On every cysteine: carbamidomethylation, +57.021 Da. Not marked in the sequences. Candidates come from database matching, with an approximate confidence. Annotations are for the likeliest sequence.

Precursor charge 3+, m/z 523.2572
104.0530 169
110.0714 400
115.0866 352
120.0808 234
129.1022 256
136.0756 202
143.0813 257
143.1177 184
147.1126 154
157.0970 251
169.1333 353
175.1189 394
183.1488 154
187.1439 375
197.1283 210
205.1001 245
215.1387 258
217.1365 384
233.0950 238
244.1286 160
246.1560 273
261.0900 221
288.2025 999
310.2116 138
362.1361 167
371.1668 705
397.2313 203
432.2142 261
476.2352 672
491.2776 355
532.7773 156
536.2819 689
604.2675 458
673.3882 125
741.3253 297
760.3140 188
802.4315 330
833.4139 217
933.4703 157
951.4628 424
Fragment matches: {"y1": 175.12, "y2": 246.16, "y6": 604.27, "y7": 741.33, "y7++": 371.17, "y9": 951.46, "y9++": 476.24, "y10++": 532.78, "b2": 143.08, "b3": 244.13, "a2": 115.09, "internal TM-CO": 205.10, "internal TM": 233.10, "internal ME": 261.09, "internal TME": 362.14, "Imm-M": 104.05, "Imm-H": 110.07}
Sequence: AATMEIPIHGN(deam)GEAR
ID confidence: 0.95
Modifications: deamidation on N11 | Precursor mass error: +2.4 ppm | Intensity explained: 46% | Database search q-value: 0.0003 | Protein: Arfaptin-2 (ARFIP2, P53365) | Location: 9-23 | Species: Homo sapiens | Residues the ladder does not order: M4-E5, P7-I8, G10-E13

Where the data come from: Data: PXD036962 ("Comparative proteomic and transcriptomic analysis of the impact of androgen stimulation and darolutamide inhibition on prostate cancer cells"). Sample: Homo sapiens. Recorded for this sample: strain: VCaP; material: prostate cancer cell line. Proteins were subjected to digestion with trypsin. Instrument and fragmentation method: Q Exactive Plus, HCD.